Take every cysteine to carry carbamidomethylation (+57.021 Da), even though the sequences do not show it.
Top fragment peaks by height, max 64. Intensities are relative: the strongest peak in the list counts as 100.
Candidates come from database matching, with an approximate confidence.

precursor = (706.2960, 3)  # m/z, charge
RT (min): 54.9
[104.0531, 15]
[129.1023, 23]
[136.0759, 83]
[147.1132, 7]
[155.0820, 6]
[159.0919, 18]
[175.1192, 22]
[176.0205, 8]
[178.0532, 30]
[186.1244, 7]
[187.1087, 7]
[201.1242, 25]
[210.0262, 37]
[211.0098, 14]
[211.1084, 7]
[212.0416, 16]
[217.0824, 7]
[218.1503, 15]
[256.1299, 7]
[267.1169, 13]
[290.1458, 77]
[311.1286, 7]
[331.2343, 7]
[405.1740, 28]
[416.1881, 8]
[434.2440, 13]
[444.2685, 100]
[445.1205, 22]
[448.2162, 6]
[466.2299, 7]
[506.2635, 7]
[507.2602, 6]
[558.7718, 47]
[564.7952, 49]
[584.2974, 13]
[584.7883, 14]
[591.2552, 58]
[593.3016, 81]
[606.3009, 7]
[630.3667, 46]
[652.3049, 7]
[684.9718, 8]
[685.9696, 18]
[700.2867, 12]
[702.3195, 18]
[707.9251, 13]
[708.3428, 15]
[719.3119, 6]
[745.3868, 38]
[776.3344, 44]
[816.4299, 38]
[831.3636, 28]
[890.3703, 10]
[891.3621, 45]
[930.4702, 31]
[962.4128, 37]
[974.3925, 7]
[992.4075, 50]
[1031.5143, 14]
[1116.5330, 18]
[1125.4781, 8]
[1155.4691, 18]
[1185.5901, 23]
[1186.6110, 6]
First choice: GKEQCVEMYTDGQWN[+0.9840]DR
Estimated probability: 0.99
Close rivals: nothing close
Theoretical neutral mass: 2115.8626 Da
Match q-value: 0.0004
Neutral mass: 2115.866 Da
Residues the ladder does not order: G1-K2, E3-V6
Fragment ions:
immonium Y: 136.0759
y2: 290.1458
y4: 591.2552
y8: 992.4075
y7: 891.3621
y6: 776.3344
b8: 962.4128
y3: 405.1740
b7: 831.3636
y1: 175.1192
immonium W: 159.0919
y9: 1155.4691
b6: 702.3195
immonium M: 104.0531
precursor-18(3+): 700.2867
b7(2+): 416.1881
b9: 1125.4781
b2: 186.1244
y8-18: 974.3925
y5: 719.3119

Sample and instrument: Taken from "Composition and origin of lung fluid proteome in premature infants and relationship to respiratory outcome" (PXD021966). The material is from Homo sapiens. Conditions of this sample: material: tracheal aspirate; clinical group: intubated premature infant with lung injury. Peptides were produced with trypsin as the protease. Spectra were acquired by HCD fragmentation; the instrument was Q Exactive.